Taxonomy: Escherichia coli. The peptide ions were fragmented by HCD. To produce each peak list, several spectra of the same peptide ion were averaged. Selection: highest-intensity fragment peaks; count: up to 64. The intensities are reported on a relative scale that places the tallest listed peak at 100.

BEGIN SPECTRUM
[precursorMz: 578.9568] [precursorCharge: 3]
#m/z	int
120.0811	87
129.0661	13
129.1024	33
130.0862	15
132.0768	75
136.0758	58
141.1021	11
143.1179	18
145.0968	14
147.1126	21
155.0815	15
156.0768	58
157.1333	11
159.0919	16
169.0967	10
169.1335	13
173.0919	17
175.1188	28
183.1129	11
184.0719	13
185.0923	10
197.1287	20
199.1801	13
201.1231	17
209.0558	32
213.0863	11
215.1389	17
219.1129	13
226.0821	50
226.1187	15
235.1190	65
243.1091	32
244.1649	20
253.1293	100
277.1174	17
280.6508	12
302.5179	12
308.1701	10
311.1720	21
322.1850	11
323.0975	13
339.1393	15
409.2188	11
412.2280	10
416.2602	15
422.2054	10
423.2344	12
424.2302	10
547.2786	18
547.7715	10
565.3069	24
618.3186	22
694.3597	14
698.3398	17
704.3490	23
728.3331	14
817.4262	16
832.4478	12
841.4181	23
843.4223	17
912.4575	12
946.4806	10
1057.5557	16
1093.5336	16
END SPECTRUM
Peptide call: NQGGLTAFELGSHGIPH
How sure: confident, 99%
Not ruled out: none found
Share of listed intensity explained: 39% | Order not shown by the fragments: N1-Q2, G3-A7, G11-S12, G14-I15
Labelled peaks: 156.0768 y1 | 253.1293 y2 | 423.2344 y4 | 280.6508 y5++ | 704.3490 y7 | 817.4262 y8 | 409.2188 y8++ | 946.4806 y9 | 1093.5336 y10 | 547.2786 y10++ | 243.1091 b2 | 235.1190 y2-H2O | 226.0821 b2-NH3 | 339.1393 b4-H2O | 308.1701 int HGI | 120.0811 imm F | 547.7715 y10++ isotope